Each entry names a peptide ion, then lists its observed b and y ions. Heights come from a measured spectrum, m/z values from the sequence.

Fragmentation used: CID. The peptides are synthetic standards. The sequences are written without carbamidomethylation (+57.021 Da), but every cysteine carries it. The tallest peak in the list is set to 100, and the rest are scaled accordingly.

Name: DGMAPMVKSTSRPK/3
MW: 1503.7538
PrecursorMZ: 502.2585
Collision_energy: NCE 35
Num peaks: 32
147.113 1 y1
173.056 2 b2
244.153 1 y4++
244.166 1 y2
294.677 1 y5++
304.096 12 b3
338.193 1 y6++
375.133 7 b4
400.267 1 y3
402.240 3 y7++
415.699 1 b8++
451.775 2 y8++
459.215 2 b9++
472.186 1 b5
487.299 5 y4
517.295 2 y9++
553.254 1 b11++
565.821 60 y10++
588.346 1 y5
601.340 100 y11++
603.227 1 b6
631.305 1 b12++
666.860 29 y12++
675.378 3 y6
679.831 2 b13++
695.371 3 y13++
702.295 1 b7
803.473 1 y7
830.390 1 b8
902.542 1 y8
917.422 1 b9
1018.470 1 b10

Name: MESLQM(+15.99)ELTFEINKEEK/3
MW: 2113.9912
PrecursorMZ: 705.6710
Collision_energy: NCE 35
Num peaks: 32
261.090 4 b2
267.150 1 y4++
276.155 4 y2
324.172 2 y5++
348.122 1 b3
380.714 2 y6++
405.198 1 y3
445.235 2 y7++
461.206 1 b4
518.769 2 y8++
533.293 3 y4
569.293 6 y9++
589.265 3 b5
625.835 11 y10++
647.336 6 y5
690.356 24 y11++
736.300 2 b6
760.420 4 y6
763.874 4 y12++
827.903 11 y13++
865.343 5 b7
889.463 3 y7
920.429 100 b15++
978.427 2 b8
984.950 17 b16++
1036.531 4 y8
1079.475 1 b9
1137.579 3 y9
1226.543 1 b10
1250.663 1 y10
1379.705 1 y11
1468.670 1 b12

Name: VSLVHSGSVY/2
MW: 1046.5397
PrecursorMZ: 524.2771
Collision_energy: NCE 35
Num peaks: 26
182.081 42 y1
187.108 6 b2
268.663 1 b5++
281.150 9 y2
300.192 3 b3
312.179 1 b6++
325.151 1 y6++
340.690 1 b7++
368.182 2 y3
374.685 1 y7++
384.206 4 b8++
399.260 4 b4
425.203 21 y4
431.227 12 y8++
433.740 21 b9++
474.743 3 y9++
512.235 4 y5
536.319 9 b5
623.351 3 b6
649.294 17 y6
680.373 7 b7
748.362 17 y7
767.405 29 b8
861.446 32 y8
866.473 100 b9
948.479 12 y9

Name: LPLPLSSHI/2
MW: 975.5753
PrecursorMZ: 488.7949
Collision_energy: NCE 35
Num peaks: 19
211.144 30 b2
269.161 2 y2
278.658 1 y5++
324.228 25 b3
327.184 14 y6++
356.193 2 y3
383.727 29 y7++
421.281 1 b4
423.248 23 b8++
432.253 61 y8++
443.225 4 y4
534.365 2 b5
556.309 5 y5
621.397 1 b6
653.362 100 y6
708.429 1 b7
766.446 22 y7
845.488 4 b8
863.499 6 y8

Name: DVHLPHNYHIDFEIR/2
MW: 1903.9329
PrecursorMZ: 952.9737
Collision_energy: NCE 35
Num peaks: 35
288.203 4 y2
352.162 24 b3
407.204 1 b7++
417.246 1 y3
465.246 19 b4
557.265 1 b9++
562.298 1 b5
564.314 22 y4
603.799 1 y9++
671.320 1 b11++
672.328 6 y10++
679.341 6 y5
699.357 2 b6
720.855 12 y11++
744.855 1 b12++
777.397 10 y12++
792.425 4 y6
809.376 1 b13++
813.400 2 b7
845.926 16 y13++
865.918 1 b14++
895.460 35 y14++
929.484 10 y7
976.464 3 b8
1092.547 6 y8
1113.522 3 b9
1206.590 5 y9
1226.607 4 b10
1341.633 15 b11
1343.649 6 y10
1440.702 100 y11
1488.702 1 b12
1553.786 5 y12
1617.745 5 b13
1730.828 2 b14

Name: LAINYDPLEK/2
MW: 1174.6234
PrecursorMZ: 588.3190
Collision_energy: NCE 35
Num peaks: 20
185.128 10 b2
276.155 3 y2
298.213 11 b3
301.163 1 y5++
389.239 1 y3
412.255 10 b4
439.716 1 y7++
486.292 38 y4
496.258 100 y8++
531.777 5 y9++
575.319 14 b5
601.319 47 y5
690.346 17 b6
764.383 55 y6
787.398 1 b7
878.425 89 y7
900.483 3 b8
991.509 42 y8
1029.525 6 b9
1062.547 6 y9

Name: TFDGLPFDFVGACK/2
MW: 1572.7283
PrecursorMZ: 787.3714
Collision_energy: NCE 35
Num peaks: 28
249.123 1 b2
307.143 1 y2
364.150 3 b3
378.181 1 y3
421.172 1 b4
435.202 4 y4
472.221 1 y8++
520.747 1 y9++
534.256 15 b5
534.270 15 y5
577.289 1 y10++
605.800 1 y11++
631.309 1 b6
663.313 2 y12++
681.339 2 y6
778.377 5 b7
796.366 2 y7
893.404 2 b8
943.434 1 y8
1040.472 100 b9
1040.487 100 y9
1139.541 3 b10
1153.571 1 y10
1196.562 1 b11
1210.593 3 y11
1267.599 1 b12
1325.620 4 y12
1427.630 1 b13

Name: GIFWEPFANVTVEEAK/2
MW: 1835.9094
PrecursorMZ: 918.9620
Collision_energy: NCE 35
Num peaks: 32
318.181 2 b3
347.193 1 y3
445.235 1 y8++
476.235 7 y4
480.753 1 y9++
504.261 4 b4
575.304 2 y5
602.814 4 y11++
633.303 23 b5
667.335 1 y12++
676.351 7 y6
730.356 1 b6
760.375 8 y13++
775.420 2 y7
833.909 14 y14++
877.424 2 b7
889.463 7 y8
890.451 3 y15++
948.461 4 b8
960.500 3 y9
1062.504 1 b9
1107.568 2 y10
1161.573 3 b10
1204.621 100 y11
1262.620 1 b11
1333.663 16 y12
1361.689 3 b12
1490.731 1 b13
1519.743 3 y13
1619.774 1 b14
1666.811 1 y14
1690.811 1 b15

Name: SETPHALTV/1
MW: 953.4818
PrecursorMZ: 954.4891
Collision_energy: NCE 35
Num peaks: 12
318.130 2 b3
332.218 1 y3
403.255 1 y4
415.182 1 b4
540.314 10 y5
552.241 12 b5
623.278 46 b6
637.367 61 y6
736.362 100 b7
738.414 18 y7
837.410 61 b8
867.457 1 y8

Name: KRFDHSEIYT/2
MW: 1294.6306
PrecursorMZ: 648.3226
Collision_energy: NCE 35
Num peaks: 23
283.129 5 y2
285.203 1 b2
342.682 1 b5++
375.177 1 y6++
386.198 1 b6++
396.213 1 y3
432.272 1 b3
432.690 1 y7++
450.720 7 b7++
507.262 38 b8++
547.299 27 b4
584.275 3 y9++
588.793 100 b9++
612.288 2 y5
684.358 5 b5
749.346 14 y6
771.390 1 b6
864.373 1 y7
900.432 7 b7
1011.442 1 y8
1013.516 10 b8
1167.543 1 y9
1176.580 1 b9

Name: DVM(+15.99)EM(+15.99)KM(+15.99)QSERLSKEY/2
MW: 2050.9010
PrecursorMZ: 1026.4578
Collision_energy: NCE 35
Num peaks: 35
311.124 1 y2
362.138 4 b3
439.219 8 y3
491.181 2 b4
521.206 3 b8++
526.251 10 y4
629.243 2 b10++
638.216 7 b5
639.335 11 y5
707.294 8 b11++
707.853 1 y11++
763.836 4 b12++
766.311 6 b6
781.371 25 y12++
795.436 41 y6
807.352 50 b13++
871.400 100 b14++
913.346 18 b7
919.410 21 y14++
924.479 6 y7
935.921 79 b15++
968.944 92 y15++
1011.511 24 y8
1041.405 4 b8
1128.437 4 b9
1139.569 9 y9
1257.480 8 b10
1286.604 18 y10
1413.581 6 b11
1414.699 4 y11
1526.665 7 b12
1561.735 9 y12
1613.697 4 b13
1690.777 5 y13
1741.792 1 b14

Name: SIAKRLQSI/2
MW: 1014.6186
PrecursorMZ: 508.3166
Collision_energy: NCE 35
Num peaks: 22
201.123 21 b2
219.134 7 y2
272.160 4 b3
278.682 1 b5++
308.692 1 y5++
335.224 1 b6++
347.193 2 y3
372.740 8 y6++
399.253 12 b7++
400.255 8 b4
408.259 100 y7++
442.769 11 b8++
460.277 2 y4
464.801 10 y8++
556.357 10 b5
616.378 23 y5
669.441 8 b6
744.473 21 y6
797.499 14 b7
815.510 65 y7
884.531 1 b8
928.594 1 y8